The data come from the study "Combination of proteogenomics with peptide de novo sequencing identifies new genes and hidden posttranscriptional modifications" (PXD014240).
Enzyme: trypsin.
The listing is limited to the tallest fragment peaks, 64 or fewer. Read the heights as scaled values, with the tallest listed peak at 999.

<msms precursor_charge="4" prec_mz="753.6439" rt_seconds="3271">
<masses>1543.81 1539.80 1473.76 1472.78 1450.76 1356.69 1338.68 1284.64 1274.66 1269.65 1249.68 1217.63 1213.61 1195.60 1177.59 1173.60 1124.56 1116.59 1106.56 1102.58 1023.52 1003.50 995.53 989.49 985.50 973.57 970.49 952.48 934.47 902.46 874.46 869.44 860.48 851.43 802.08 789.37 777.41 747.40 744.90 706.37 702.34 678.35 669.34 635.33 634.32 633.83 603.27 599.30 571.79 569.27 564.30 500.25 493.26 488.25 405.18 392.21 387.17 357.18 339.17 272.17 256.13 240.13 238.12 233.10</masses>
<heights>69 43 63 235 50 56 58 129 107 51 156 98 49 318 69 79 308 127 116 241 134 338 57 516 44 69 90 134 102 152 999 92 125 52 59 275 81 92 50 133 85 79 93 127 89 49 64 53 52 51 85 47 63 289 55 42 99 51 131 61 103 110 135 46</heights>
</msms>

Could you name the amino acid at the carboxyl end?
Lysine [K].

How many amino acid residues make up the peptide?
Residues: 33.

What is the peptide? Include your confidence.
EAEKPAATATATAAALAPSATIEPAAAATSASK
Estimated confidence: very high, 99%

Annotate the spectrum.
internal-APS-H2O = 238.12; internal-PAA = 240.13; internal-APS = 256.13; internal-PSAT = 357.18; y4 = 392.21; y5 = 493.26; y6 = 564.30; b12(2+) = 571.79; internal-PSATIE = 599.30; b14-H2O(2+) = 633.83; b14-NH3(2+) = 634.32; y7 = 635.33; b15-H2O(2+) = 669.34; b15(2+) = 678.35; y8 = 706.37; y9 = 777.41; b9-H2O = 851.43; b9 = 869.44; y10 = 874.46; b10-H2O = 952.48; b10 = 970.49; y11-H2O = 985.50; y11 = 1003.50; b11-H2O = 1023.52; y12 = 1116.59; b12-H2O = 1124.56; b13-H2O = 1195.60; b13 = 1213.61; y13 = 1217.63; b14 = 1284.64; b16-H2O = 1450.76; y16 = 1472.78; b17 = 1539.80; y17 = 1543.81
Probably mixed in: TMTAISLSVDPESR/2 at m/z 753.88, with b2 = 233.10; b4 = 405.18; y4 = 488.25; y5 = 603.27; y6 = 702.34; y7 = 789.37; y8 = 902.46; y9 = 989.49; y10 = 1102.58; y11 = 1173.60; y12 = 1274.66